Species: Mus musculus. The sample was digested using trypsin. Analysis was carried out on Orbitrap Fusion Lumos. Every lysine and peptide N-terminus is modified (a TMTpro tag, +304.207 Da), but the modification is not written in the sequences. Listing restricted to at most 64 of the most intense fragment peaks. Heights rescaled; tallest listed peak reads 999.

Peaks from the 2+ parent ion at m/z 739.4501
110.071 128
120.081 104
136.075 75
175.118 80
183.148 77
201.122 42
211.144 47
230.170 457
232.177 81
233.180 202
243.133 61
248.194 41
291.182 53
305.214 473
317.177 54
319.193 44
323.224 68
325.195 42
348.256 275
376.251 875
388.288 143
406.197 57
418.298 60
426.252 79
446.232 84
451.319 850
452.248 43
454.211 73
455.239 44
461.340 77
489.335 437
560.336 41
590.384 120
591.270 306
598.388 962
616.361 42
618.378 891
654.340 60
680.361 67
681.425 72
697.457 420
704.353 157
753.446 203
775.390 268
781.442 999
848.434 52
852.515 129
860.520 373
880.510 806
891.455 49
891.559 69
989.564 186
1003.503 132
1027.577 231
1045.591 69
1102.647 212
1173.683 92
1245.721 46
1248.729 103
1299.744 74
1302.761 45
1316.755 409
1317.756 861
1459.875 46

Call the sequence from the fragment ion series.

Precursor m/z 739.4501 at 2+ works out to 1476.886 Da neutral mass.

y series, C-terminal end first, starting from the mass of water plus a proton (19.018):
y1 451.319: +432.301 = K(+304.21)
y2 598.388: +147.069 = F
y3 697.457: +99.069 = V
y4 860.520: +163.063 = Y
y5 989.564: +129.044 = E
y6 1102.647: +113.083 = L/I
What remains between the final y ion and the whole peptide (MH+)? 375.25 = A with the terminal +304.21

Stepping through the b ions from the N-terminus, beginning from a proton (1.007):
b1 376.251: +375.244 = A with the terminal +304.21
b2 489.335: +113.084 = L/I
b3 618.378: +129.043 = E
b4 781.442: +163.064 = Y
b5 880.510: +99.068 = V
b6 1027.577: +147.067 = F
From the last b ion up to MH+ less water: 432.31 = K(+304.21)

Result: ALEYVFK, 1476.884 Da (calculated). The steps do not tell L from I, so the letters chosen there are not shown by the ladders.

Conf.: 0.99
Peak labels:
- 781.442: b4
- 598.388: y2
- 618.378: b3
- 376.251: b1
- 451.319: y1
- 880.510: b5
- 305.214: cleaved tag
- 489.335: b2
- 697.457: y3
- 860.520: y4
- 348.256: a1
- 1027.577: b6
- 1102.647: y6
- 753.446: a4
- 989.564: y5
- 852.515: a5
- 590.384: a3
- 120.081: immonium F
- 461.340: a2
- 136.075: immonium Y
- 243.133: internal LE
- 406.197: internal LEY